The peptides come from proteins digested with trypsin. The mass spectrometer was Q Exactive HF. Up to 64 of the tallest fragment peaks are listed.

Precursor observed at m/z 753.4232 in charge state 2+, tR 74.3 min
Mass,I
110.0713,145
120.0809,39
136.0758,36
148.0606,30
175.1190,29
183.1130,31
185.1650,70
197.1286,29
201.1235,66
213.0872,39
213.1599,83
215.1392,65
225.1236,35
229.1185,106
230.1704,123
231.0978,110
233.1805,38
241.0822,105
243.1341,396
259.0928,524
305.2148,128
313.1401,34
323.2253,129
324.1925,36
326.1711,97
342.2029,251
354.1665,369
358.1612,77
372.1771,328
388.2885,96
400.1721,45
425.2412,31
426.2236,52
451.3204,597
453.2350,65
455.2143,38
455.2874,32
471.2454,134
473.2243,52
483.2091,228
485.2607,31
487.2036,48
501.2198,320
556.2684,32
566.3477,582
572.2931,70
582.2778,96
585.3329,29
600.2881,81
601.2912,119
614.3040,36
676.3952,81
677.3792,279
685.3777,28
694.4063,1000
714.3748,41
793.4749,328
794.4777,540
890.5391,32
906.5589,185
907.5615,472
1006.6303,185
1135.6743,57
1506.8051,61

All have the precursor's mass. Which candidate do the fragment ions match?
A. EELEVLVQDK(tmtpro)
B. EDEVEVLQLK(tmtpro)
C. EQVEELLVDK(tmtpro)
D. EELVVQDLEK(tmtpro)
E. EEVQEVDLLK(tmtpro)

Option: A; peptide: EELEVLVQDK(tmtpro).

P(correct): 0.99
Labelled peaks:
  185.1650 VL-CO internal
  201.1235 EV-CO internal
  213.1599 VL internal
  215.1392 EL-CO internal
  225.1236 EL-H2O internal
  229.1185 EV internal
  231.0978 a2
  241.0822 b2-H2O
  243.1341 EL internal
  259.0928 b2
  305.2148 tag ion
  324.1925 LEV-H2O internal
  342.2029 LEV internal
  354.1665 b3-H2O
  372.1771 b3
  451.3204 y1
  455.2874 LEVL internal
  471.2454 ELEV internal
  473.2243 a4
  483.2091 b4-H2O
  501.2198 b4
  566.3477 y2
  572.2931 a5
  582.2778 b5-H2O
  600.2881 b5
  676.3952 y3-H2O
  677.3792 y3-NH3
  694.4063 y3
  793.4749 y4
  906.5589 y5